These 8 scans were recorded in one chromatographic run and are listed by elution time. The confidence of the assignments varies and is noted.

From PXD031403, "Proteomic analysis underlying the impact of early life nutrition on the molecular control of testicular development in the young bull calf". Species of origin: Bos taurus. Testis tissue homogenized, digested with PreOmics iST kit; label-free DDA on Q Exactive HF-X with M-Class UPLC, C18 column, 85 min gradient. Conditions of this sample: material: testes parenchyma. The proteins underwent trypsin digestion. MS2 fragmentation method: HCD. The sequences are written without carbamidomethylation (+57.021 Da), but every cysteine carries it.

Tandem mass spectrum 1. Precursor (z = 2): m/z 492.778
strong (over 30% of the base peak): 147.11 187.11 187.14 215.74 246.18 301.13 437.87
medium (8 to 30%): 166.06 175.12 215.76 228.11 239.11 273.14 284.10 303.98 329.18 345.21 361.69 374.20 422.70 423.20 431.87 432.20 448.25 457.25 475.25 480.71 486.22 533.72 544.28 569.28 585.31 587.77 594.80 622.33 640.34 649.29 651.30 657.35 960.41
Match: no reliable match
Observed mass: 983.541 Da

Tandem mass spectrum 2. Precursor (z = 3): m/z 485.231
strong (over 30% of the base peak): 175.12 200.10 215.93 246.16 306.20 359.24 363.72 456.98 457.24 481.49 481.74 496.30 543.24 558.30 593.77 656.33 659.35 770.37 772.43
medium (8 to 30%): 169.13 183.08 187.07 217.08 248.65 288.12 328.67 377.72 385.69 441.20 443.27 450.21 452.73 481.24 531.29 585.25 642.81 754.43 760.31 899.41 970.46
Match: no peptide assigned
Observed mass: 1452.671 Da
Seems to contain ions of: DGTRKPVTDAENCHLAR (4+), giving y1 175.12 | y2 246.16 | y3 359.24 | y4 496.30 | b5 558.30 | y5 656.33 | y6 770.37 | y7 899.41

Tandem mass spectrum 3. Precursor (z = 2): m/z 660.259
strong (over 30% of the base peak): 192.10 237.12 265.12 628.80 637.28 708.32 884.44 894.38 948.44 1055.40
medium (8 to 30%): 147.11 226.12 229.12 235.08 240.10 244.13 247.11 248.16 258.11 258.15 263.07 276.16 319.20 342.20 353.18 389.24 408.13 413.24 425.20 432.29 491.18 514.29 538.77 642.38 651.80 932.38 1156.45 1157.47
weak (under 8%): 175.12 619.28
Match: unassigned
Observed mass: 1318.503 Da

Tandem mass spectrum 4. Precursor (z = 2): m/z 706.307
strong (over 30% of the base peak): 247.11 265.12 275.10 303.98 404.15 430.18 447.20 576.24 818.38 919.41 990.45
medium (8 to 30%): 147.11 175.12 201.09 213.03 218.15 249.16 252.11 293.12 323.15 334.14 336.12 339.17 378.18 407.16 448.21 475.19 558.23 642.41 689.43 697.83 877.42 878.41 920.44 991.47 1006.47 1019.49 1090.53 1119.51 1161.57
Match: no peptide assigned
Observed mass: 1410.599 Da

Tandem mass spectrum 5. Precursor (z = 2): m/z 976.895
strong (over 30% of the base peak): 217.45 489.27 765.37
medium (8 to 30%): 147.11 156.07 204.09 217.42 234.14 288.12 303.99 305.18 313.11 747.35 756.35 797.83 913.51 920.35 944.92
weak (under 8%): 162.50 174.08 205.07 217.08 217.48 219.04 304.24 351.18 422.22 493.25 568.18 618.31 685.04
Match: no confident match
Observed mass: 1951.775 Da

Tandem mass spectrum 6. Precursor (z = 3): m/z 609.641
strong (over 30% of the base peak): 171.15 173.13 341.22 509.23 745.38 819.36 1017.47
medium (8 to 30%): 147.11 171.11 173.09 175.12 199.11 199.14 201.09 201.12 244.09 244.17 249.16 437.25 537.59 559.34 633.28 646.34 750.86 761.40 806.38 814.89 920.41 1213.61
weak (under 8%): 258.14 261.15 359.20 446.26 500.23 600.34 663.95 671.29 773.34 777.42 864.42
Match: not identified
Observed mass: 1825.901 Da

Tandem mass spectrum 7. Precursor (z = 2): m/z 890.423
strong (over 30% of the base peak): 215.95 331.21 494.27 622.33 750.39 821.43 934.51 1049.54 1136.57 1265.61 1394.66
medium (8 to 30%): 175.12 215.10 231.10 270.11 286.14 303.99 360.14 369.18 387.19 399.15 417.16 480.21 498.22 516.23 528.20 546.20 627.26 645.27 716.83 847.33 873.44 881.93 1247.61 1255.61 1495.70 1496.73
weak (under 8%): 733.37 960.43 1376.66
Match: no confident match
Observed mass: 1778.831 Da
Seems to contain ions of: VDATEESDLAQQYGVR (2+), giving y1 175.12 | b2 215.10 | b3 286.14 | y3 331.21 | b4 387.19 | y4 494.27 | b5 516.23 | y5 622.33 | y6 750.39 | y7 821.43 | b8 847.33 | y8 934.51 | y9 1049.54 | y10 1136.57 | y11 1265.61 | y12 1394.66 | y13 1495.70

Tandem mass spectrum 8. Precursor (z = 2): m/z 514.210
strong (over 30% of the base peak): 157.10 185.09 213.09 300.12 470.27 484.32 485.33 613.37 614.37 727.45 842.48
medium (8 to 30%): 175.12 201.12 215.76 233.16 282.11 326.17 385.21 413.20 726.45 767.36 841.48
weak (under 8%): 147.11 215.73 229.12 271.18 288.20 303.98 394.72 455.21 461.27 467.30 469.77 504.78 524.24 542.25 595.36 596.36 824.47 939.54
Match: none found
Observed mass: 1026.405 Da
Seems to contain ions of: SPDLEPVLR (2+), giving y1 175.12 | b2 185.09 | y2 288.20 | b3 300.12 | b4 413.20 | y4 484.32 | b5 542.25 | y5 613.37 | y6 726.45 | y7 841.48